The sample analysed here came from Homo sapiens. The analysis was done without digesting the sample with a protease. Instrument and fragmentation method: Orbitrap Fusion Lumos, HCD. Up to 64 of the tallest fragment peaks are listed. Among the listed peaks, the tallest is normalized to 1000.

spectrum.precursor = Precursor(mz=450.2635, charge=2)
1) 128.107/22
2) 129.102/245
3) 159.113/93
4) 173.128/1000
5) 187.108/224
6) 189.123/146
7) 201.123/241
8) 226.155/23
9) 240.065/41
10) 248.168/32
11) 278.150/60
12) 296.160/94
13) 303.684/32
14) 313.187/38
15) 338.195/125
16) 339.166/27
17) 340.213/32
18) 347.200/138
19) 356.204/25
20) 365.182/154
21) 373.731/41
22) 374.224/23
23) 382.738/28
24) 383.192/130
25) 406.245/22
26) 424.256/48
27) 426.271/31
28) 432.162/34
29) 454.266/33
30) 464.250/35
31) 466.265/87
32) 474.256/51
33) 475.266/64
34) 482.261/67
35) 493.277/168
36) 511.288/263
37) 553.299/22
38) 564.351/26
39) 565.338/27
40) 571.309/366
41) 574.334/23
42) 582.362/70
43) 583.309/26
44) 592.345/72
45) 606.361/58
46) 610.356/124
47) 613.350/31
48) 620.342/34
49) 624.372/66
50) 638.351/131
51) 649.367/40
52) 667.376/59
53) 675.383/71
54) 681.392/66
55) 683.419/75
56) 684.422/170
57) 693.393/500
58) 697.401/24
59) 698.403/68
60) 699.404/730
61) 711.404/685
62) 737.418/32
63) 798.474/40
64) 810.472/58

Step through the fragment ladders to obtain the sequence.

Taking the precursor at m/z 450.2635 with its charge of 2+, we get a neutral mass of 898.512 Da.

Beginning at water plus a proton (19.018), read the y ions from the C-terminus:
y2 189.123: +170.105 = perhaps A + V, or G + L/I (order unknown)
y? 474.256: +285.133 = perhaps E + R, or V + W (order unknown)
y? 571.309: +97.053 = P
y? 699.404: +128.095 = K
y? 798.474: +99.070 = V
The gap from the last y ion to the whole peptide (MH+) is 101.05, which corresponds to T

b-ion ladder, read starting at the N-terminus, from a single proton (1.007):
b2 201.123: +200.116 = perhaps L/I + S, or T + V (order unknown)
b4 426.271: +225.148 = perhaps K + P (order unknown)
b6 624.372: +198.101 = perhaps P + T (order unknown)
b7 711.404: +87.032 = S
b8 810.472: +99.068 = V
What remains between the final b ion and the whole peptide (MH+, less water)? 71.04 = A

These singly charged ions give only part of the sequence: TVKP{198.101}SVA.

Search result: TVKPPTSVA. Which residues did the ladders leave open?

Gap 198.101 -> PT (198.100)
Whole peptide: calculated 898.512 Da, measured 898.512.

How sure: very strong, 99%
Assigned peaks: 189.123 [y2], 474.256 [y5], 571.309 [y6], 699.404 [y7], 798.474 [y8], 201.123 [b2], 426.271 [b4], 624.372 [b6], 711.404 [b7], 356.204 [b7++], 810.472 [b8], 553.299 [y6-H2O], 681.392 [y7-H2O], 606.361 [b6-H2O], 303.684 [b6-H2O++], 693.393 [b7-H2O], 347.200 [b7-H2O++], 173.128 [a2], 159.113 [int. SV-CO], 187.108 [int. SV], 226.155 [int. KP], 278.150 [int. PPT-H2O], 296.160 [int. PPT], 383.192 [int. PPTS], 424.256 [int. KPPT], 482.261 [int. PPTSV]